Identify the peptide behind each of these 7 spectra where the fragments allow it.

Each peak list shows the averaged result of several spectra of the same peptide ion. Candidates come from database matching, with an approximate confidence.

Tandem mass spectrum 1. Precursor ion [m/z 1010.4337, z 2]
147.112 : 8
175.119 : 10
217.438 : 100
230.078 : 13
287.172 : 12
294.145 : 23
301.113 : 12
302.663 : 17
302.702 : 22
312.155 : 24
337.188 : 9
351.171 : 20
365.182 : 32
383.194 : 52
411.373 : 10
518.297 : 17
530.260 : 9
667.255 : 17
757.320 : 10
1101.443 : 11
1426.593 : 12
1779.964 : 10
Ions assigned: 147.112: y1 +K, 294.145: y2 +M(+15.99), 351.171: y3 +G, 757.320: y6 +DQY, 1101.443: y9 +QDT, 312.155: b3 +Q(-17.03)VT, 383.194: b4 +A, 530.260: b5 +F, 287.172: y3-CH4SO, 1426.593: y13-CH4SO, 365.182: b4-H2O
Shortlist:
* Q(-17.03)VTAFSSSQQDTDQYGM(+15.99)K: strong
Formula: C84H126N22O34S
Bonds covered: 8 of 17
Stretches of unproven order: Q1-T3, S6-Q9, Q10-T12, D13-Y15

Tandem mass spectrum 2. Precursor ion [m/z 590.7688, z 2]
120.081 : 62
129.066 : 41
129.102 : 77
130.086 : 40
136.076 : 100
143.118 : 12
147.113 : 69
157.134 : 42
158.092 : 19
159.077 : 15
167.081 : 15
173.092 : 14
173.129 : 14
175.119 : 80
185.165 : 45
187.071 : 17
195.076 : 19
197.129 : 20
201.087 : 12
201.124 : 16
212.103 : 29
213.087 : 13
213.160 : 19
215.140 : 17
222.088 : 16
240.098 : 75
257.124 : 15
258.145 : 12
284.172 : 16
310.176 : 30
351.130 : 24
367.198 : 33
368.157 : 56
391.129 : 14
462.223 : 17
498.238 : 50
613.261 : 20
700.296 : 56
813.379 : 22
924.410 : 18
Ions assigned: 147.113: y1 +K, 310.176: y2 +Y, 367.198: y3 +G, 498.238: y4 +M, 613.261: y5 +D, 700.296: y6 +S, 813.379: y7 +L, 240.098: b2 +Q(-17.03)Q, 368.157: b3 +Q, 129.102: y1-H2O, 130.086: y1-NH3, 924.410: y8-NH3, 462.223: y8-H2O^2, 222.088: b2-H2O, 351.130: b3-NH3, 212.103: a2, 173.129: internal LS-CO, 201.124: internal LS, 257.124: internal QQ, 391.129: internal SDMG, 136.076: immonium Y
Shortlist:
* Q(-17.03)QQLSDMGYK: very strong
Formula: C50H77N13O18S
Bonds covered: 8 of 9
From protein: Isocitrate lyase (aceA, P0A9G6)
Protein positions: 337-346
Stretches of unproven order: Q1-Q2

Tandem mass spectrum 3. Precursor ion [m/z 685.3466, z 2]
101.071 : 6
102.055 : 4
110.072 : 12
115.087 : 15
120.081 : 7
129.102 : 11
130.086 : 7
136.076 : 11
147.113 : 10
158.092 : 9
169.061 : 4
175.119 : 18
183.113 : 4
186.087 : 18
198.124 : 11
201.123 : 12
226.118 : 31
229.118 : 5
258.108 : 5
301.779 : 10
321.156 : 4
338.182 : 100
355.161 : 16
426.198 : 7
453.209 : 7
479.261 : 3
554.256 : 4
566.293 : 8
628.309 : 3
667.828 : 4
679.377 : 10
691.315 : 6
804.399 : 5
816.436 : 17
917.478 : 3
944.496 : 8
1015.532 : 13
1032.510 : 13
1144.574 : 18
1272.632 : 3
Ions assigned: 175.119: y1 +R, 338.182: y2 +Y, 453.209: y3 +D, 566.293: y4 +L, 679.377: y5 +L, 816.436: y6 +H, 944.496: y7 +Q, 1015.532: y8 +A, 1144.574: y9 +E, 1272.632: y10 +Q, 226.118: b2 +PQ, 355.161: b3 +E, 426.198: b4 +A, 554.256: b5 +Q, 691.315: b6 +H, 804.399: b7 +L, 917.478: b8 +L, 1032.510: b9 +D, 158.092: y1-NH3, 321.156: y2-NH3, 628.309: y10-NH3^2, 198.124: a2, 201.123: internal LD-CO, 229.118: internal LD, 258.108: internal QE, 479.261: internal HLLD, 101.071: immonium Q, 102.055: immonium E, 110.072: immonium H, 136.076: immonium Y
Shortlist:
* PQEAQHLLDYR: very strong
Formula: C60H92N18O19
Bonds covered: 10 of 10
From protein: G/U mismatch-specific DNA glycosylase (mug, P0A9H1)
Protein positions: 53-63
Stretches of unproven order: none

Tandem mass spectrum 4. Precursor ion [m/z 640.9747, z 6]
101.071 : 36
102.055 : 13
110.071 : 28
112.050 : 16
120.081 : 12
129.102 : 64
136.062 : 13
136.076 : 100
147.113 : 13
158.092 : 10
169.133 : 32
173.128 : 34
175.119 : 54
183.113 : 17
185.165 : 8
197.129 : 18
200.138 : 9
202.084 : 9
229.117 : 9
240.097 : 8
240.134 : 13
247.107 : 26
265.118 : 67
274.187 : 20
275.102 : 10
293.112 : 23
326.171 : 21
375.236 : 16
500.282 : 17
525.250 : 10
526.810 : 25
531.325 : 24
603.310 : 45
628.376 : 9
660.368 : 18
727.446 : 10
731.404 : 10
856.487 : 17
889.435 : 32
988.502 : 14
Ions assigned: 175.119: y1 +R, 274.187: y2 +V, 375.236: y3 +T, 531.325: y5 +GV, 660.368: y6 +E, 889.435: y8 +ND, 988.502: y9 +V, 158.092: y1-NH3, 240.097: b2-H2O, 101.071: a1, 102.055: immonium E, 120.081: immonium F, 136.076: immonium Y
Shortlist:
* QETSLKAN(+0.98)IM(+15.99)PGEPGFSADDSVGVLEYVNDEGVTVR: weak

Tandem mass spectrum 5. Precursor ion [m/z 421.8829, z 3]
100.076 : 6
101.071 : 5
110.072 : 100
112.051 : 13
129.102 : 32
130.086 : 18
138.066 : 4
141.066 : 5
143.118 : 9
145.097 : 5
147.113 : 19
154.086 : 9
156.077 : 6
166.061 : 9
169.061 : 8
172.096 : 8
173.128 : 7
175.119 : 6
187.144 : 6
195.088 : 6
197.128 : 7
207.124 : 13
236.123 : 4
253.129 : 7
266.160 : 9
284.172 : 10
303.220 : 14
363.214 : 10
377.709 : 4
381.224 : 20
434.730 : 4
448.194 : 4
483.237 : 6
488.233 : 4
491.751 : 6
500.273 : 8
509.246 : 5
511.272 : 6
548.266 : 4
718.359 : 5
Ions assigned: 147.113: y1 +K, 284.172: y2 +H, 381.224: y3 +P, 377.709: y6^2 +HVH, 434.730: y7^2 +N, 491.751: y8^2 +N, 169.061: b2 +Q(-17.03)G, 129.102: y1-H2O, 130.086: y1-NH3, 266.160: y2-H2O, 363.214: y3-H2O, 500.273: y4-H2O, 483.237: y8-NH3^2, 141.066: a2, 488.233: internal NHVH, 110.072: immonium H
Shortlist:
* Q(-17.03)GLNNHVHPHK: very strong
Formula: C55H82N20O15
Bonds covered: 7 of 10
From protein: Tyrosine recombinase XerC (xerC, P0A8P6)
Protein positions: 231-241
Stretches of unproven order: Q1-G2, H6-H8

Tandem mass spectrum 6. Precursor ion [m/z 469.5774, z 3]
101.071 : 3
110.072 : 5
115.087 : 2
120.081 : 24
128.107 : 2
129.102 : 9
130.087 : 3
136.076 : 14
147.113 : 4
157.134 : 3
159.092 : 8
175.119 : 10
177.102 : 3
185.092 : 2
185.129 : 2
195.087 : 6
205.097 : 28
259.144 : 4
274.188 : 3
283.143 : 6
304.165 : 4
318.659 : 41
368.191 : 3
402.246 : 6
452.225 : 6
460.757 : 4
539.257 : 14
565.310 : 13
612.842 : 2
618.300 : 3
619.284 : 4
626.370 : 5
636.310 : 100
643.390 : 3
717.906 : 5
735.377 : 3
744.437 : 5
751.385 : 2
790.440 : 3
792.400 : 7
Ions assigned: 175.119: y1 +R, 274.188: y2 +V, 402.246: y3 +Q, 565.310: y4 +Y, 751.385: y5 +W, 120.081: b2-H2O^2, 101.071: a1, 136.076: immonium Y, 159.092: immonium W
Shortlist:
* QKLNDGWYQVR: very strong
Formula: C63H95N19O18
Bonds covered: 5 of 10
Stretches of unproven order: Q1-G6

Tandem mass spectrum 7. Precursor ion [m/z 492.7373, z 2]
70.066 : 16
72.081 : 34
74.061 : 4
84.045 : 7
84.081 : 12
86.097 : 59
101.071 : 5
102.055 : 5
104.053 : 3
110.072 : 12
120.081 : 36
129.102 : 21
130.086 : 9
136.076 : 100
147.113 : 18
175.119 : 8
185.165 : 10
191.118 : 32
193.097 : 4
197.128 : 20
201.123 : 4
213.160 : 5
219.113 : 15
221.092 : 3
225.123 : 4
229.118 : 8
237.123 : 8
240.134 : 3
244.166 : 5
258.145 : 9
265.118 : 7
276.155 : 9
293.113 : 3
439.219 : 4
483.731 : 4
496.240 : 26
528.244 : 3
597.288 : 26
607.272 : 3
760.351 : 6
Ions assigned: 147.113: y1 +K, 276.155: y2 +E, 439.219: y3 +Y, 496.240: y4 +G, 597.288: y5 +T, 760.351: y6 +Y, 225.123: b2 +Q(-17.03)L, 129.102: y1-H2O, 130.086: y1-NH3, 258.145: y2-H2O, 528.244: b5-H2O, 84.045: a1, 197.128: a2, 483.731: parent-H2O^2, 193.097: internal GY-CO, 221.092: internal GY, 237.123: internal YT-CO, 265.118: internal YT, 293.113: internal YE, 74.061: immonium T, 84.081: immonium K-NH3, 86.097: immonium L/I, 102.055: immonium E, 136.076: immonium Y
Shortlist:
* Q(-17.03)LYTGYEK: very strong
Formula: C46H65N9O15
Bonds covered: 6 of 7
From protein: Citrate synthase (gltA, P0ABH7)
Protein positions: 411-418
Stretches of unproven order: Q1-L2

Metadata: In terms of species, the sample is from Escherichia coli. Fragmentation method: HCD.